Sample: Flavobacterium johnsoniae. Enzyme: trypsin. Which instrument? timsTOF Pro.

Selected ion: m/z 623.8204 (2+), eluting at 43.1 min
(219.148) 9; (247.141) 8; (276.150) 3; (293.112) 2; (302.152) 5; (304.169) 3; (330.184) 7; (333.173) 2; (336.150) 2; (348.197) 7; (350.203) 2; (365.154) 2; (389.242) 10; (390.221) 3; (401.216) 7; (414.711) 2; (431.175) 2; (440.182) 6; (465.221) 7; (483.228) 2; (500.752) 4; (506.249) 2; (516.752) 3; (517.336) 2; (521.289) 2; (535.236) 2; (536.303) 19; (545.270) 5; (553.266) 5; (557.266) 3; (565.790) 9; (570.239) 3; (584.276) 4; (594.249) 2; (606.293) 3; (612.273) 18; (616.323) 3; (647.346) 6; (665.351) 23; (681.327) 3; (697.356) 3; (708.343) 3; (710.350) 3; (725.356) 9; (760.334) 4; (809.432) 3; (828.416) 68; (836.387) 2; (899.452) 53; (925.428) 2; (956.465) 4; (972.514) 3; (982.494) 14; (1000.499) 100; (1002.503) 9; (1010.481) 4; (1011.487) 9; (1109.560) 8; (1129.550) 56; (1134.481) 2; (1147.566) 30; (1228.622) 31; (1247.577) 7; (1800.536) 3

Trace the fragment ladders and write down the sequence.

Taking the precursor at m/z 623.8204 with its charge of 2+, we get a neutral mass of 1245.626 Da.

The y series goes from the C-terminus, and its starting value is water plus a proton (19.018):
y 389.242: +370.224 = a stretch of undetermined residues
y 536.303: +147.061 = F
y 665.351: +129.048 = E
y 828.416: +163.065 = Y
y 899.452: +71.036 = A
y 1000.499: +101.047 = T
y 1147.566: +147.067 = F
Last y ion to whole peptide (MH+): 99.07 = V

Reading from the N-terminal end, the b series starts at a proton (1.007):
b2 247.141: +246.134 = a gap that fits F + V (order open)
b3 348.197: +101.056 = T

That gives VFTAYEF[gap 370.224]; these steps do not settle the rest.

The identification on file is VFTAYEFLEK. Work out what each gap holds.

LEK weighs 370.222, for the gap of 370.224.
Whole peptide: calculated 1245.628 Da, measured 1245.626.

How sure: confident, 99%
Peak assignments:
ion	m/z
y3	389.24
y4	536.30
y5	665.35
y5++	333.17
y6	828.42
y6++	414.71
y7	899.45
y8	1000.50
y8++	500.75
y9	1147.57
b2	247.14
b3	348.20
y5-H2O	647.35
y8-H2O	982.49
y9-H2O	1129.55
b3-H2O	330.18
b4-H2O	401.22
a2	219.15
int. YE	293.11
int. YEF	440.18
int. YEFL	553.27